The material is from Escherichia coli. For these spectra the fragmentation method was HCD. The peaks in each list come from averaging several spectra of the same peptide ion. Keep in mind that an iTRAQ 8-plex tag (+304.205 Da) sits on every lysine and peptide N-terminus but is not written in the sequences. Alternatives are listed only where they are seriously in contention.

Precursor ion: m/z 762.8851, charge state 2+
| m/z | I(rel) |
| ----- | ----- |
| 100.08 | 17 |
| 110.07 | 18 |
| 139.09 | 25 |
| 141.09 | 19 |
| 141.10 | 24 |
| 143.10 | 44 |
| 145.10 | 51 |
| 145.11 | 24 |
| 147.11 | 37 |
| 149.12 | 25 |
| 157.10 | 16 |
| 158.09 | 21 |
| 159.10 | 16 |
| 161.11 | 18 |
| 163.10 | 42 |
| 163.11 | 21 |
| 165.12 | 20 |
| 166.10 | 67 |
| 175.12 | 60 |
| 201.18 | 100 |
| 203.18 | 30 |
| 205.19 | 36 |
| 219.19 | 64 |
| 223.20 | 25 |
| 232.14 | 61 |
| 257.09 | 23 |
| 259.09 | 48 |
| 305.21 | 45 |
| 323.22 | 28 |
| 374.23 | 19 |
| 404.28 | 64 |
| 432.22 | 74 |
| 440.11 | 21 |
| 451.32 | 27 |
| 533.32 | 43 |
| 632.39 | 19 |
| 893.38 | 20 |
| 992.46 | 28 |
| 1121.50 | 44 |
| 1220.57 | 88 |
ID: VEVMNTDAEGR [very strong]
Elemental formula: C55[13C]7H105N18[15N]O23S | Theoretical neutral mass: 1523.7557 Da | Source protein: Peptidase B (pepB, P37095) | Residues whose order the peaks leave open: M4-D7, A8-E9
Fragment ions:
y4: 432.22
b1: 404.28
y2: 232.14
y1: 175.12
cleaved tag: 305.21
y10: 1121.50
b2: 533.32
y9: 992.46
y1-NH3: 158.09
y8: 893.38
b3: 632.39